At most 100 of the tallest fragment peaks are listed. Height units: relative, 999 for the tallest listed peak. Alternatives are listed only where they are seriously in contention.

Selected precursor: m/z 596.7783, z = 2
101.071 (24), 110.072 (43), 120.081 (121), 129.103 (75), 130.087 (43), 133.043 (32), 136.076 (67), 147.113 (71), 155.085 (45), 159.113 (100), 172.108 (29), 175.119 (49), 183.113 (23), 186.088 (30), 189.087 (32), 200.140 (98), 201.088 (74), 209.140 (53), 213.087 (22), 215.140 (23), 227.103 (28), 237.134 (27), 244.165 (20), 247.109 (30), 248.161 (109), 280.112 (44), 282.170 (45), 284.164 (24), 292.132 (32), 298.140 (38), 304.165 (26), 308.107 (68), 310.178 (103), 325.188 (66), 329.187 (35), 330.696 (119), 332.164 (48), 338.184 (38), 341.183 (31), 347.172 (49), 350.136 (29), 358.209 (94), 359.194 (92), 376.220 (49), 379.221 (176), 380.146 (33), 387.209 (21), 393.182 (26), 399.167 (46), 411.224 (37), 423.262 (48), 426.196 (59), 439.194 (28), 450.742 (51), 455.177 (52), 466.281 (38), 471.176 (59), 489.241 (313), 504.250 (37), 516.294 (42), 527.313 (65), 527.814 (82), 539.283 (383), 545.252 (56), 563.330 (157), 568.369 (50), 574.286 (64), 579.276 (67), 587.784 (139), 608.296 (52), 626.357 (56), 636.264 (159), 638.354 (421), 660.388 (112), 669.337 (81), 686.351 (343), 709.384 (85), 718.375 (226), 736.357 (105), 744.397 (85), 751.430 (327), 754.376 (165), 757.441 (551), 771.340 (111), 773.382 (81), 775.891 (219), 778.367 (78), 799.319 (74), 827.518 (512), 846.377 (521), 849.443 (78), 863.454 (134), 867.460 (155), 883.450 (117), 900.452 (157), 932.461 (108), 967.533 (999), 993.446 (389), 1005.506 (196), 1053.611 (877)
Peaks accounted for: 147.113 = y(1) +K, 248.161 = y(2) +T, 376.220 = y(3) +Q, 539.283 = y(4) +Y, 686.351 = y(5) +F, 846.377 = y(6) +C(+57.02), 993.446 = y(7) +F, 347.172 = b(3) +QAF, 129.103 = y(1)-H2O, 130.087 = y(1)-NH3, 358.209 = y(3)-H2O, 359.194 = y(3)-NH3, 636.264 = b(5)-H2O, 799.319 = b(6)-H2O, 101.071 = a(1), 172.108 = a(2), 455.177 = internal-FC(+57.02)F, 120.081 = imm. F, 133.043 = imm. C(cam), 136.076 = imm. Y
Shortlist:
1) QAFC(+57.02)FYQTK - 0.99
Mods: carbamidomethylation on C4 | Formula: C55H77N13O15S | Explained intensity: 23% | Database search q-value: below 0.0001 | Taxon: Toxoplasma gondii | Measured neutral mass: 1191.542 Da | Residues whose order the peaks leave open: Q1-A2

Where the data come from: The study covers Homo sapiens and Toxoplasma gondii RH. Sample conditions: strain: RH AP2XII-1 mAID / AP2XI-2 mAID; material: infected human foreskin fibroblast cells; genotype: AP2XII-1 and AP2XI-2 conditional double knockdown (auxin-inducible degron); treatment: indole-3-acetic acid (AP2 depletion); time: 48 h; medium: DMEM with 10% fetal bovine serum. Proteolysis was carried out with trypsin. Source instrument: Q Exactive HF.